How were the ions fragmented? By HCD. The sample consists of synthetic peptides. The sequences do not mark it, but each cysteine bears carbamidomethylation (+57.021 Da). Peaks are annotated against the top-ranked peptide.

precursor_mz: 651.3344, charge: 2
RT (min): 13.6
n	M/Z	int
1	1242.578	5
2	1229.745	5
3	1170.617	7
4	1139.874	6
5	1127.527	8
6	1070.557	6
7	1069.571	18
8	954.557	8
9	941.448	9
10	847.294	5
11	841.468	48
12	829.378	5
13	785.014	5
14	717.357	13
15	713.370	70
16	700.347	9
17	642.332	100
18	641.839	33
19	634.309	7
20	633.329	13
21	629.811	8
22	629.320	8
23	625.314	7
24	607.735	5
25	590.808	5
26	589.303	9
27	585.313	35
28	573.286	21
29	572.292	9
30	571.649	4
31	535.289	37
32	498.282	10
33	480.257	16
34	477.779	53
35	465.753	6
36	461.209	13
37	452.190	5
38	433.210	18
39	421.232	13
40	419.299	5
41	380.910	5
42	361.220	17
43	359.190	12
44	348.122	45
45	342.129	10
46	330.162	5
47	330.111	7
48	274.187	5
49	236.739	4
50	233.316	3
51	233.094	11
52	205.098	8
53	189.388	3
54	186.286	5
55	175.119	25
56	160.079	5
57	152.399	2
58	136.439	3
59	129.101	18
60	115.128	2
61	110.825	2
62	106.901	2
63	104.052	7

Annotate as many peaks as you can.
y(1) (175.12), y(2) (274.19), y(3) (361.22), y(4) (498.28), y(5) (585.31), y(6) (713.37), y(7) (841.47), y(7)^2+ (421.23), y(8) (954.56), y(8)^2+ (477.78), y(9) (1069.57), y(9)^2+ (535.29), y(10) (1170.62), b(2) (233.09), b(3) (348.12), b(4) (461.21), b(5) (589.30), b(6) (717.36), b(6)^2+ (359.19), b(8) (941.45), b(3)-18 (330.11), b(6)-17 (700.35), a(2) (205.10), a(4) (433.21), parent-18^2+ (642.33), Imm-M (104.05)

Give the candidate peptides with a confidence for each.
MTDLKQSHSVR
ID confidence: 0.99
Competing matches: none

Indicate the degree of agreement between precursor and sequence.
The computed m/z is 651.3352; the error is therefore -1.2 ppm.

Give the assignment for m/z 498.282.
The ion at m/z 498.282 is y(4), corresponding to the last 4 residues (HSVR), charge 1+.

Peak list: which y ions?
y1, y2, y3, y4, y5, y6, y7, y8, y9 and y10.

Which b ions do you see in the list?
b2, b3, b4, b5, b6 and b8.